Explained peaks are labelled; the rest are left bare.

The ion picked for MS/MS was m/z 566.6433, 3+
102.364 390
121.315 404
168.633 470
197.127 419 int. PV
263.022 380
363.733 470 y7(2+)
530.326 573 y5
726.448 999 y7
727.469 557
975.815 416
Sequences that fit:
#1 EVAEDIMAIPVVVGQK, 60%
Neutral mass: 1696.908 Da

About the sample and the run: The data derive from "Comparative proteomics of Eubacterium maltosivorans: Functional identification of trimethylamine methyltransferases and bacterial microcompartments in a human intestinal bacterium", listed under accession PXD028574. The sample was taken from Eubacterium maltosivorans. Cell pellets were sonicated, reduced (DTT), denatured (urea), alkylated (acrylamide), cleaned up by PAC on speedbeads, trypsin-digested overnight; peptides analysed by nanoLC-MS/MS on an Orbitrap Exploris 480. Experimental condition: material: cells; medium: basal medium with 2.5 g/L peptone and 2.5 g/L yeast extract; time: late exponential phase. Proteins were proteolysed with trypsin. The mass spectrometer used was Orbitrap Exploris 480, with HCD as the fragmentation method.